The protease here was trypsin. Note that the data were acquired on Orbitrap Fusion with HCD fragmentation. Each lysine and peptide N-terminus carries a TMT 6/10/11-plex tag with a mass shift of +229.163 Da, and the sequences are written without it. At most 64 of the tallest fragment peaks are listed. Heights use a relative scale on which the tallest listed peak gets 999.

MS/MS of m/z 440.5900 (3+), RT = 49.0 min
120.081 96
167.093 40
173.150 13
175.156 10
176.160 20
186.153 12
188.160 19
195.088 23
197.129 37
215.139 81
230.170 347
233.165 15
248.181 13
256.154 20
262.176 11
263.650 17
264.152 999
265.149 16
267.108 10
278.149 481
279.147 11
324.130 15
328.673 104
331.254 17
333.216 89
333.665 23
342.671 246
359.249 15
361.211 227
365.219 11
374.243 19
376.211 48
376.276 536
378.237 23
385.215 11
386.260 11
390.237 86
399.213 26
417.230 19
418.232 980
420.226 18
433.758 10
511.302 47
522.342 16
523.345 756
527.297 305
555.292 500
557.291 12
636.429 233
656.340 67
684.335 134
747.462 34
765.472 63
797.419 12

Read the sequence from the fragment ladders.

The precursor ion (m/z 440.5900, charge 3+) has a neutral mass of 1318.748 Da.

The y ions, taken from the C-terminus, build up from water plus a proton (19.018):
y1 376.276: +357.258 = K(+229.16)
y2 523.345: +147.069 = F
y3 636.429: +113.084 = L/I
y4 765.472: +129.043 = E
Whole peptide (MH+) minus the last y ion: 554.28 = unidentified residues

b ladder, read from the N-terminal end, beginning with a proton (1.007):
b1 361.211: +360.204 = M with the terminal +229.16
b2 418.232: +57.021 = G
b3 555.292: +137.060 = H
b4 684.335: +129.043 = E
b5 797.419: +113.084 = L/I
Interval from the last b ion to the full peptide (MH+ less H2O): 504.33 = a gap that fits F + K(+229.16) (order open)

Calculated mass 1318.747 Da; matched peptide MGHELFK. Note that the steps do not separate L from I.

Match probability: 0.99
Identified fragments: 120.081 is Imm-F; 167.093 is int GH-CO; 195.088 is int GH; 230.170 is intact tag; 262.176 is y2++; 267.108 is int HE; 278.149 is b3++; 324.130 is int GHE; 333.216 is a1; 333.665 is b4-H2O++; 342.671 is b4++; 359.249 is y1-NH3; 361.211 is b1; 376.276 is y1; 390.237 is a2; 399.213 is b5++; 418.232 is b2; 523.345 is y2; 527.297 is a3; 555.292 is b3; 636.429 is y3; 656.340 is a4; 684.335 is b4; 747.462 is y4-H2O; 765.472 is y4; 797.419 is b5